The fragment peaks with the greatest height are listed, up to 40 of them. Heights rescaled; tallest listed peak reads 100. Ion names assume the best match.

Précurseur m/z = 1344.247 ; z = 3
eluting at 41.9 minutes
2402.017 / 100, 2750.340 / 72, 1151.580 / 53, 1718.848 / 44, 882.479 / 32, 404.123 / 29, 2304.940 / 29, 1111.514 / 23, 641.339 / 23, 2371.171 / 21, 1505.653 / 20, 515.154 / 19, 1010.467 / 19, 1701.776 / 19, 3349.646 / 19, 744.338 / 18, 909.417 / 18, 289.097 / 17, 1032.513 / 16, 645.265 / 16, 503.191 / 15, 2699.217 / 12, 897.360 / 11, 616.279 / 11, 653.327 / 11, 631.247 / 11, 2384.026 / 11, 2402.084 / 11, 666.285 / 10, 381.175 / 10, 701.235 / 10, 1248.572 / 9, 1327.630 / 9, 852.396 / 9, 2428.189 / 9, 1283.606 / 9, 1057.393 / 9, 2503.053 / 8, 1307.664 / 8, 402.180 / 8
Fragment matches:
852.396 y8
909.417 y9 +G
1010.467 y10 +T
1111.514 y11 +T
1248.572 y12 +H
1505.653 y14 +C[Carbamidomethyl]P
1701.776 y16 +PV
2304.940 y21
2402.017 y22 +P
2503.053 y23 +T
402.180 b3 +IQC[Carbamidomethyl]
645.265 b5 +QD
744.338 b6 +V
616.279 y12-NH3++
289.097 QC[Carbamidomethyl] internal
381.175 PPGE internal
404.123 C[Carbamidomethyl]QD internal
503.191 C[Carbamidomethyl]QDV internal
701.235 PPGEC[Carbamidomethyl]C[Carbamidomethyl] internal
Likeliest peptide: IQC[Carbamidomethyl]QDVLEC[Carbamidomethyl]ADPVTPPGEC[Carbamidomethyl]C[Carbamidomethyl]PVC[Carbamidomethyl]PHTTGGSNTNFGR - 90%
Chemical formula: C164H256N50O59S5; Calculated mass: 4029.7172 Da; Explained intensity: 48%; Bond coverage: 13 of 35; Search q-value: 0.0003; From protein: Collagen type V alpha 2 chain (COL5A2, A0A8C0N620); Order not shown by the fragments: I1-C3, Q4-D5, L7-V13, P16-C20, P21-V22, C23-P24, G29-R36

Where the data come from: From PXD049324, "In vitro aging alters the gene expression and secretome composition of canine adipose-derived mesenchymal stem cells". The sample was taken from Canis lupus familiaris. Protein digestion was performed with trypsin. What were the spectra measured on? Q Exactive Plus.